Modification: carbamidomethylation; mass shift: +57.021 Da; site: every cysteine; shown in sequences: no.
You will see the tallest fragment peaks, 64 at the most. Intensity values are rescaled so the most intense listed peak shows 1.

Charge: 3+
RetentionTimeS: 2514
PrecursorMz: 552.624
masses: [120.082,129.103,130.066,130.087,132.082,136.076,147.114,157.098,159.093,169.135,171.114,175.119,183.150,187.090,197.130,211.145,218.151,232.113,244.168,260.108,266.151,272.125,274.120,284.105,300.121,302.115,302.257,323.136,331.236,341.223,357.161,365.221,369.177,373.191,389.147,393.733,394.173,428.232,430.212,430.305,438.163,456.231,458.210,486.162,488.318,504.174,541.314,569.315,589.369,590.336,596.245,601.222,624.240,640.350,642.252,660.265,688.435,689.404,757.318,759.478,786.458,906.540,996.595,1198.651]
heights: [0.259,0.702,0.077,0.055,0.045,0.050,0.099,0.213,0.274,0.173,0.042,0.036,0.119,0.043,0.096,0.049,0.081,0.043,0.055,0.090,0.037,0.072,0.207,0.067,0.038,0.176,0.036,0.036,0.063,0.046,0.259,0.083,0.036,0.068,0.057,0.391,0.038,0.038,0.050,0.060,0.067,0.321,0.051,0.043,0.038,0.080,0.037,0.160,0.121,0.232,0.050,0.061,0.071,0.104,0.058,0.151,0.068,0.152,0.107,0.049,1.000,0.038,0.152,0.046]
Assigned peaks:
147.114,y1
218.151,y2
331.236,y3
430.305,y4
590.336,y5
689.404,y6
786.458,y7
393.733,y7++
996.595,y9
1198.651,y11
157.098,b2
272.125,b3
458.210,b4
660.265,b6
757.318,b7
130.087,y1-NH3
642.252,b6-H2O
129.103,a2
430.212,a4
169.135,internal-PV-CO
183.150,internal-PL-CO
197.130,internal-PV
211.145,internal-PL
232.113,internal-VC-CO
260.108,internal-VC
274.120,internal-WS
300.121,internal-SDP
302.115,internal-DW
357.161,internal-PVC
373.191,internal-CVI
389.147,internal-DWS
456.231,internal-PVCV
504.174,internal-DWSD
569.315,internal-PVCVI
640.350,internal-PVCVIA
159.093,imm(W)
Best hit: GVDWSDPLPVCVIAK
Est. probability: 99%
Alternative assignments: -
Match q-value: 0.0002; From protein: Complement component 4 binding protein alpha (C4BPA, A0A3Q2HVB6); Location: 277-291; Taxon: Equus caballus; Neutral mass: 1654.850 Da

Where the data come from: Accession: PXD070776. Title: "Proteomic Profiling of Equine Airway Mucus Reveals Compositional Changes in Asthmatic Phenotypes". The specimen is from Equus caballus. Alcian Blue precipitation of mucus from cell-free BALF, resolubilisation, dialysis, FASP with Lys-C/trypsin digestion, C18 StageTip desalting; nano-LC (PepMap C18, 50 cm) on Q Exactive HF, data-dependent top-15, label-free quantification. Enzyme used for proteolysis: trypsin. Spectra were recorded on Q Exactive HF using HCD fragmentation.